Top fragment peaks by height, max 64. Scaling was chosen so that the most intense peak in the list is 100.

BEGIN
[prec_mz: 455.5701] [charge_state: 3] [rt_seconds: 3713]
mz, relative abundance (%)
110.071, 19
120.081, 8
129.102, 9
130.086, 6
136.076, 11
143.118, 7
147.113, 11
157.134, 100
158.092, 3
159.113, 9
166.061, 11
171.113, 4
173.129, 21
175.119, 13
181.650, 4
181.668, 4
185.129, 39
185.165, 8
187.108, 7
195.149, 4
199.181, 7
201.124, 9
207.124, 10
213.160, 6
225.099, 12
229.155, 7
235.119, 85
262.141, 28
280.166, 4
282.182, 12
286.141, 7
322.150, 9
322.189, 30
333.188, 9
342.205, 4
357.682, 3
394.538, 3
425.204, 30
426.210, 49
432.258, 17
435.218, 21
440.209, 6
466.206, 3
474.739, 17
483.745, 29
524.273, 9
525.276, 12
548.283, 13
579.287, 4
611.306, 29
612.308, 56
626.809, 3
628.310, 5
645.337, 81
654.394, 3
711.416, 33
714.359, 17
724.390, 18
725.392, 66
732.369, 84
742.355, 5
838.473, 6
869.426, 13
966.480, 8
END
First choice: LAVDPHSPPEFR
Certainty: 99%
Other candidates: none
Elemental formula: C62H93N17O18
Calculated mass: 1363.6884 Da
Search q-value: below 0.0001
Protein: Probable zinc metalloprotease Zmp1 (zmp1, I6X8R2)
Observed mass: 1363.688 Da
Residues whose order the peaks leave open: L1-A2, V3-D4, P9-E10
Fragment matches: y1 +R 175.119 | y2 +F 322.189 | y4 +PE 548.283 | y5 +P 645.337 | y6 +S 732.369 | y7 +H 869.426 | y7 2+ 435.218 | y8 +P 966.480 | y8 2+ 483.745 | b2 +LA 185.129 | y1-NH3 158.092 | y5-NH3 628.310 | y6-H2O 714.359 | y6-H2O 2+ 357.682 | y7-H2O 2+ 426.210 | y8-H2O 2+ 474.739 | a2 157.134 | internal-AV-CO 143.118 | internal-AV 171.113 | internal-PH-CO 207.124 | internal-HS 225.099 | internal-PH 235.119 | internal-AVD 286.141 | internal-PHS 322.150 | imm. H 110.071 | imm. F 120.081
Likely interfering peptide: ALISVYDK/2 at m/z 454.76, with y1 147.113 | y2 262.141 | y3 425.204 | y4 524.273 | y5 611.306 | y6 724.390

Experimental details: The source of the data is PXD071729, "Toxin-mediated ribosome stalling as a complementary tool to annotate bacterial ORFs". Taxon: Mycobacterium tuberculosis H37Rv. The sample was digested using trypsin. The instrument used was Orbitrap Eclipse.